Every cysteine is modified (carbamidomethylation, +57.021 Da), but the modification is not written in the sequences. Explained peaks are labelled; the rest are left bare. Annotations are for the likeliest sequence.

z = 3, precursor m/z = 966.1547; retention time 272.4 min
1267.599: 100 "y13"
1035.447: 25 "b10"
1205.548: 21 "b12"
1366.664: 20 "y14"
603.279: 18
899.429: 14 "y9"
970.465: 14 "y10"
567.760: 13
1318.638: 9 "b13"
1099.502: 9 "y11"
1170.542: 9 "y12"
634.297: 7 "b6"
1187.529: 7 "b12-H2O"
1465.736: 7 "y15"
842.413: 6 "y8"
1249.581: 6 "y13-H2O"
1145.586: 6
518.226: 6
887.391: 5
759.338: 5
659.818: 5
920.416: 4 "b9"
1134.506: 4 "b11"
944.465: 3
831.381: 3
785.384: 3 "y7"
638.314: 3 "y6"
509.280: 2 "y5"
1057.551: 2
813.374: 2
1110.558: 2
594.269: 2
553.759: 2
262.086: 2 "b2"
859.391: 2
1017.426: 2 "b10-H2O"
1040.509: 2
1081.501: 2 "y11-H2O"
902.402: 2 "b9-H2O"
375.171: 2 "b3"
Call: NM[Oxidation]ITGTSQADVALLVVPAEAGGFEGAFSK - 99%
PTMs: oxidation on M2
Molecular formula: C127H202N32O43S
Calculated mass: 2895.4324 Da
Backbone bonds with an ion: 19 of 28
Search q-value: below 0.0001
Protein match: Elongation factor 1-alpha (BN1205_013060, A0A0F7US18)
Position in protein: 101-129
Species: Toxoplasma gondii
Precursor neutral mass: 2895.442 Da

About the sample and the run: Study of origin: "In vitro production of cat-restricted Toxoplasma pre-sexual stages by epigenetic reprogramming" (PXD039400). The study covers Homo sapiens and Toxoplasma gondii RH. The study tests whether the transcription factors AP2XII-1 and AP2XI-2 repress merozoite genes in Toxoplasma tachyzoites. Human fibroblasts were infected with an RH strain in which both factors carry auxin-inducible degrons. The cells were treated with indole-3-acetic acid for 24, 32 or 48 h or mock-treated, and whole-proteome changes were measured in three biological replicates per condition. Proteins were subjected to digestion with trypsin. MS instrument: Q Exactive HF.